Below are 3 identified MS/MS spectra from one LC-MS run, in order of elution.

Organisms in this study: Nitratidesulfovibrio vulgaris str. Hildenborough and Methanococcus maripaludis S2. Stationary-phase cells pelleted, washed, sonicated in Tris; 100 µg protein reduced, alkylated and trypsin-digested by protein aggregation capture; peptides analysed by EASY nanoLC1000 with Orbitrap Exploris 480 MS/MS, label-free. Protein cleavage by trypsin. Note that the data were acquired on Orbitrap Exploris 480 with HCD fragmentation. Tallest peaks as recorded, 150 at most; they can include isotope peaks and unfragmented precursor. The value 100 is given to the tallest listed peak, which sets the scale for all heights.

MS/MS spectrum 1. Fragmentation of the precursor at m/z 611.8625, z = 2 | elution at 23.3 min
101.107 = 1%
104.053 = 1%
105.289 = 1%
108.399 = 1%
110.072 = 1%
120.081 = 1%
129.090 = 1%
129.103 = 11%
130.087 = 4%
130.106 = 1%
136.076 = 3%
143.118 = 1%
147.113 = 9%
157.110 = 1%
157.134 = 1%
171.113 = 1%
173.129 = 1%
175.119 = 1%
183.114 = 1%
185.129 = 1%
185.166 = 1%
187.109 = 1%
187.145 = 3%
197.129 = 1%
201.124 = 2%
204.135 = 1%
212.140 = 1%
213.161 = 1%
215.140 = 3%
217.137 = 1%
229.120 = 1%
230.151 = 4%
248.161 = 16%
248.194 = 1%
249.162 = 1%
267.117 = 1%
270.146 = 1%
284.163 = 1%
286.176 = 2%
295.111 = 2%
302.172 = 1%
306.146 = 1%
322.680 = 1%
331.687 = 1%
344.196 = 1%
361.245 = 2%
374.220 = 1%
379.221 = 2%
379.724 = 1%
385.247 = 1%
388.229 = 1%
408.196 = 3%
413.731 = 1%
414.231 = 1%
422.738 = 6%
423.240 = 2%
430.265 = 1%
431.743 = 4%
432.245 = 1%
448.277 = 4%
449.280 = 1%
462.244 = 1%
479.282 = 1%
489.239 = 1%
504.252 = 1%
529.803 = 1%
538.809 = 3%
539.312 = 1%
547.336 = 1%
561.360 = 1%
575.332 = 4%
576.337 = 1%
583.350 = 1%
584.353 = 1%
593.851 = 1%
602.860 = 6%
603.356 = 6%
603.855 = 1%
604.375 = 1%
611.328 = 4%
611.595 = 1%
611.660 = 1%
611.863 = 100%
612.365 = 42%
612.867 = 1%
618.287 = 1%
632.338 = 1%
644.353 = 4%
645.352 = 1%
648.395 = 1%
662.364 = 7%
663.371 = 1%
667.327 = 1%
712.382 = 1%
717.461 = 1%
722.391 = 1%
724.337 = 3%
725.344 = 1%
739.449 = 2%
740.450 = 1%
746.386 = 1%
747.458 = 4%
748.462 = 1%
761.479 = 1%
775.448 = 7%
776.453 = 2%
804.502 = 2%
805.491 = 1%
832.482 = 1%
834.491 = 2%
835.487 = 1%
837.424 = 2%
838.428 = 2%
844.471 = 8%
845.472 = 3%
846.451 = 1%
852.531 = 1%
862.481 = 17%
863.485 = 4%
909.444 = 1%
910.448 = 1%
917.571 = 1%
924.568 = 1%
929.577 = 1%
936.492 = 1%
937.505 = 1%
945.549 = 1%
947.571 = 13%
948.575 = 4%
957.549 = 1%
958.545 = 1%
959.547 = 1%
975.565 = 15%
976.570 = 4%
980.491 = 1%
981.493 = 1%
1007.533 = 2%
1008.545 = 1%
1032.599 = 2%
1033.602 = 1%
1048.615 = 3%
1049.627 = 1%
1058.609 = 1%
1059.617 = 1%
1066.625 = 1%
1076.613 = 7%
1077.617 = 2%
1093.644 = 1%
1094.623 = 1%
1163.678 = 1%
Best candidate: RAAYLSISITK
Conf.: firm, 99%
Precursor mass error: +1.9 ppm
Backbone bonds with an ion: 8 of 10
Explained peaks:
147.113,y1
248.161,y2
361.245,y3
448.277,y4
561.360,y5
648.395,y6
761.479,y7
1066.625,y10
462.244,b4
575.332,b5
662.364,b6
331.687,b6++
775.448,b7
388.229,b7++
862.481,b8
431.743,b8++
975.565,b9
1076.613,b10
538.809,b10++
129.103,y1-H2O
130.087,y1-NH3
230.151,y2-H2O
430.265,y4-H2O
1048.615,y10-H2O
644.353,b6-H2O
322.680,b6-H2O++
379.221,b7-H2O++
844.471,b8-H2O
422.738,b8-H2O++
957.549,b9-H2O
958.545,b9-NH3
479.282,b9-H2O++
1058.609,b10-H2O
529.803,b10-H2O++
547.336,a5
747.458,a7
834.491,a8
947.571,a9
602.860,precursor-H2O++
603.356,precursor-NH3++
611.863,precursor++
173.129,internal LS-CO
183.114,internal LS-H2O
187.145,internal IT-CO
197.129,internal IT-H2O
201.124,internal LS
215.140,internal IT
284.163,internal SIT-H2O
302.172,internal SIT
306.146,internal AAY
101.107,imm K
136.076,imm Y
130.106,y1-H2O isotope
249.162,y2 isotope
379.724,b7-H2O++ isotope
423.240,b8-H2O++ isotope
432.245,b8++ isotope
449.280,y4 isotope
539.312,b10++ isotope
576.337,b5 isotope
603.855,precursor-NH3++ isotope
612.365,precursor++ isotope
612.867,precursor++ 2nd isotope
645.352,b6-H2O isotope
663.371,b6 isotope
748.462,a7 isotope
776.453,b7 isotope
835.487,a8 isotope
845.472,b8-H2O isotope
863.485,b8 isotope
948.575,a9 isotope
959.547,b9-NH3 isotope
976.570,b9 isotope
1049.627,y10-H2O isotope
1059.617,b10-H2O isotope
1077.617,b10 isotope

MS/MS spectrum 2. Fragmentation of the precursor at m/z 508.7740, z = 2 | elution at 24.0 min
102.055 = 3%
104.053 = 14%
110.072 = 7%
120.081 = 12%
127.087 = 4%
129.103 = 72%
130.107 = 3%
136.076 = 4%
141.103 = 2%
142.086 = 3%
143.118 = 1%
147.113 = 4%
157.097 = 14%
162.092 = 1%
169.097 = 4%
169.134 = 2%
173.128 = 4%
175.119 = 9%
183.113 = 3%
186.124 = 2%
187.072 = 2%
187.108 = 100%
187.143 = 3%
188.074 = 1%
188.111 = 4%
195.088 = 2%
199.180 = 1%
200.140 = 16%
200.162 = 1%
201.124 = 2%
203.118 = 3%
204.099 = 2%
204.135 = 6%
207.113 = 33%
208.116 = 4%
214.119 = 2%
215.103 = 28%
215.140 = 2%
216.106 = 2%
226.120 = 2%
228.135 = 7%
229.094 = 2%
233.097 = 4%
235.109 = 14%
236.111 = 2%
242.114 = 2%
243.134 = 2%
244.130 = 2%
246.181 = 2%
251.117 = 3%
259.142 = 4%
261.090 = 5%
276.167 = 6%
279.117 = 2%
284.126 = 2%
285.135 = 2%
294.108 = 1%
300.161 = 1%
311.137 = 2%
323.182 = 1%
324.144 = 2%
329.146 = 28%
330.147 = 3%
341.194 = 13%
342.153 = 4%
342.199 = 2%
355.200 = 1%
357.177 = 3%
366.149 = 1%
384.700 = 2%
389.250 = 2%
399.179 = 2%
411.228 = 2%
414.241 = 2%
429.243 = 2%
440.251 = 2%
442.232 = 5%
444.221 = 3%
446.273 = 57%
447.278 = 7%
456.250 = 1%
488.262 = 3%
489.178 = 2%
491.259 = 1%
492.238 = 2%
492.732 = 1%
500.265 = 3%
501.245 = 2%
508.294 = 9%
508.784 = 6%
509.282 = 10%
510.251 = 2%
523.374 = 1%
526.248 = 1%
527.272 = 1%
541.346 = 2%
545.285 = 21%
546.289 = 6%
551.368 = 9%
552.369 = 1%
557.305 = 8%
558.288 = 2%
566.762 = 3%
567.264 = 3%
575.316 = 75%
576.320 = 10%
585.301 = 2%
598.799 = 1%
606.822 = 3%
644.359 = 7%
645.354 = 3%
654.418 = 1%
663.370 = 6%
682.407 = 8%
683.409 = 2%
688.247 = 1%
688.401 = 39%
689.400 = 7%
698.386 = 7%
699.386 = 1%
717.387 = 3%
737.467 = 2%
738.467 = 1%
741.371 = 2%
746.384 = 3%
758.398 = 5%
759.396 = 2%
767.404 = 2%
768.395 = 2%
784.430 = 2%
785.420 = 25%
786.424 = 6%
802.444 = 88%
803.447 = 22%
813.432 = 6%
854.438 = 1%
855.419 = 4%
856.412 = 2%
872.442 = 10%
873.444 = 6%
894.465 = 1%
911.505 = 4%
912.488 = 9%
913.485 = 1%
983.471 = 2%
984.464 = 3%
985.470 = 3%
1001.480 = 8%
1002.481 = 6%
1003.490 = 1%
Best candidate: DVNLEGITR
Conf.: firm, 99%
Precursor mass error: +3.6 ppm
Backbone bonds with an ion: 7 of 8
Explained peaks:
175.119,y1
276.167,y2
389.250,y3
446.273,y4
575.316,y5
688.401,y6
802.444,y7
215.103,b2
329.146,b3
442.232,b4
259.142,y2-NH3
429.243,y4-NH3
557.305,y5-H2O
558.288,y5-NH3
784.430,y7-H2O
785.420,y7-NH3
311.137,b3-H2O
187.108,a2
500.265,precursor-NH3++
186.124,internal VN-CO
187.072,internal EG
187.143,internal IT-CO
200.140,internal NL-CO
214.119,internal VN
215.140,internal IT
228.135,internal NL
243.134,internal LE
357.177,internal NLE
102.055,imm E
188.111,a2 isotope
216.106,b2 isotope
330.147,b3 isotope
447.278,y4 isotope
576.320,y5 isotope
689.400,y6 isotope
786.424,y7-NH3 isotope
803.447,y7 isotope
Apparently also in the isolation window: GVSFMENNVGFHGK, 3+, precursor 508.24. Ions: y1 147.113, b2 157.097, y2 204.135, b3 244.130, y3 341.194, y4 488.262, y5 545.285, y7 758.398, y8 872.442, y9 1001.480

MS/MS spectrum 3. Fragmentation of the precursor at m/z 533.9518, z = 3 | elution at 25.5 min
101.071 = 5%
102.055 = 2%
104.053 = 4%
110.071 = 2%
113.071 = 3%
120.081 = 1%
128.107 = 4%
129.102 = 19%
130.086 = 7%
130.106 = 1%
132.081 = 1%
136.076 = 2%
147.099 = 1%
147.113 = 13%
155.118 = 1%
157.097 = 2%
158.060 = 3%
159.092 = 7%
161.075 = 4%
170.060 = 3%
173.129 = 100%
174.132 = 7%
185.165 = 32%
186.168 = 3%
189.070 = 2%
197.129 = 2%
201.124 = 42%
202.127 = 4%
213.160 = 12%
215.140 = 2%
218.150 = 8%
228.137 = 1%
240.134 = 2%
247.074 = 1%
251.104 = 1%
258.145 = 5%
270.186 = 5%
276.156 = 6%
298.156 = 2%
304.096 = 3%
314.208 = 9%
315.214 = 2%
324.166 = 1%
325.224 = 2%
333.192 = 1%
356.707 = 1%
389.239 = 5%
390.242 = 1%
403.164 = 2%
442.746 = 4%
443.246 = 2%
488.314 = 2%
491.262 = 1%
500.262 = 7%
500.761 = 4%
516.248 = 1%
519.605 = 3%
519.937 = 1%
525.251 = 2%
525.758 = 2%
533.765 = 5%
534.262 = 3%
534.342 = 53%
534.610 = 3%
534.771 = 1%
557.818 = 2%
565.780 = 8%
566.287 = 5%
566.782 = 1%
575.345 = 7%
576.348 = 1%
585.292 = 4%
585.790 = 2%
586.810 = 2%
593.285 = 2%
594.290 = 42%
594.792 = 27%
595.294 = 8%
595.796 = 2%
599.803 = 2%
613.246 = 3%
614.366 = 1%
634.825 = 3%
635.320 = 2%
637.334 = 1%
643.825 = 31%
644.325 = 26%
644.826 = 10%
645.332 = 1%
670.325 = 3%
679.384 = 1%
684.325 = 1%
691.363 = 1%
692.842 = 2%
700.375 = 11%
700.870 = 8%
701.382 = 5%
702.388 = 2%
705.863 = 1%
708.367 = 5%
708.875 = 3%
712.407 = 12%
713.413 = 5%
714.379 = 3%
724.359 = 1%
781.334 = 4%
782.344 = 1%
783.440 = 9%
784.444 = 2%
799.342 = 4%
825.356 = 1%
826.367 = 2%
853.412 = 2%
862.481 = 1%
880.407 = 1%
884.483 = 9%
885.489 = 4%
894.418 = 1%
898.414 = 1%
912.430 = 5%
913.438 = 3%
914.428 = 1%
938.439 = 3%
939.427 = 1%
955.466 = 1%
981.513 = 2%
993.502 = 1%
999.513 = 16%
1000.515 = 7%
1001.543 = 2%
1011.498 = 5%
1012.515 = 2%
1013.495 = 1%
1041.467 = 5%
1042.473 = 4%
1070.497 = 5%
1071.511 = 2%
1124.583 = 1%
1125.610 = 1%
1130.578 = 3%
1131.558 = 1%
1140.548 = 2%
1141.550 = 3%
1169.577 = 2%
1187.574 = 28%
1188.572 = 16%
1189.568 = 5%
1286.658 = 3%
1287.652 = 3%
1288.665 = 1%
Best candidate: TVIVGMDTAHSVLEK
Conf.: firm, 99%
Precursor mass error: -0.1 ppm
Backbone bonds with an ion: 13 of 14
Explained peaks:
147.113,y1
276.156,y2
389.239,y3
488.314,y4
575.345,y5
712.407,y6
356.707,y6++
783.440,y7
884.483,y8
442.746,y8++
999.513,y9
500.262,y9++
565.780,y10++
1187.574,y11
594.290,y11++
1286.658,y12
643.825,y12++
700.375,y13++
201.124,b2
314.208,b3
129.102,y1-H2O
130.086,y1-NH3
258.145,y2-H2O
981.513,y9-H2O
491.262,y9-H2O++
1169.577,y11-H2O
585.292,y11-H2O++
634.825,y12-H2O++
691.363,y13-H2O++
173.129,a2
157.097,internal VG
161.075,internal GM-CO
185.165,internal VI-CO
189.070,internal GM
213.160,internal VI
247.074,internal MD
304.096,internal GMD
324.166,internal HSV
403.164,internal VGMD
102.055,imm E
104.053,imm M
110.071,imm H
130.106,y1-H2O isotope
174.132,a2 isotope
186.168,internal VI-CO isotope
202.127,b2 isotope
315.214,b3 isotope
390.242,y3 isotope
443.246,y8++ isotope
500.761,y9++ isotope
566.287,y10++ isotope
576.348,y5 isotope
585.790,y11-H2O++ isotope
594.792,y11++ isotope
595.294,y11++ 2nd isotope
595.796,y11++ 3rd isotope
635.320,y12-H2O++ isotope
644.325,y12++ isotope
644.826,y12++ 2nd isotope
645.332,y12++ 3rd isotope
700.870,y13++ isotope
713.413,y6 isotope
784.444,y7 isotope
885.489,y8 isotope
1000.515,y9 isotope
1188.572,y11 isotope
1189.568,y11 2nd isotope
1287.652,y12 isotope
1288.665,y12 2nd isotope